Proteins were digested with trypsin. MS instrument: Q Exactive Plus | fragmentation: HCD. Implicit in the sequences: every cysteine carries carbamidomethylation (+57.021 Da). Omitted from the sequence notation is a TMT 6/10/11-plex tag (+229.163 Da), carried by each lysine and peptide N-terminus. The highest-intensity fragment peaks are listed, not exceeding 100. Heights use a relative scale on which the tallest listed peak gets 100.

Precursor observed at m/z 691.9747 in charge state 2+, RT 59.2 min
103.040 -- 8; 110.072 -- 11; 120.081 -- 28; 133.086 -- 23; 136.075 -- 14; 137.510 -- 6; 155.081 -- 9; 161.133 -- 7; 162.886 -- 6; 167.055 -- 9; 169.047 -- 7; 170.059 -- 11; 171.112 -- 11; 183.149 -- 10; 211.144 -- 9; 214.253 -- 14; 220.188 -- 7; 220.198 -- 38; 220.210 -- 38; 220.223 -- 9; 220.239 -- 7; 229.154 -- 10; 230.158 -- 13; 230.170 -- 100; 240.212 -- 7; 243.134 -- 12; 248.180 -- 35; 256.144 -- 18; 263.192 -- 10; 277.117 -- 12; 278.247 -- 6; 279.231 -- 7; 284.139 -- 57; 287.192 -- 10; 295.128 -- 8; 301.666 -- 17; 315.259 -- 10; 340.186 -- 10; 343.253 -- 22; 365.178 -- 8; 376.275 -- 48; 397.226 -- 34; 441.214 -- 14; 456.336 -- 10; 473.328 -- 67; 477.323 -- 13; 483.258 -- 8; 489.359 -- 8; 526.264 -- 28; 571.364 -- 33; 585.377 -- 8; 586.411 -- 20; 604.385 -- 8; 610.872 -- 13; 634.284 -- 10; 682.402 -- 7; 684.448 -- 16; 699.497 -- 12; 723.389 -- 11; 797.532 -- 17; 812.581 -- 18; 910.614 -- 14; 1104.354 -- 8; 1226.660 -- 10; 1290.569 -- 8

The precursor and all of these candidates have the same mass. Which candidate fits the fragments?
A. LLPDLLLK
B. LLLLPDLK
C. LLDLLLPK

C, sequence LLDLLLPK. b and y ions matched: 4 for A, 5 for B and 11 for C.

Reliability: very high, 99%
Peak assignments: y1+ 376.275 | y2+ 473.328 | y3+ 586.411 | y4+ 699.497 | y5+ 812.581 | b1+ 343.253 | b2+ 456.336 | b3+ 571.364 | b4+ 684.448 | b5+ 797.532 | b6+ 910.614 | a1+ 315.259 | cleaved tag 230.170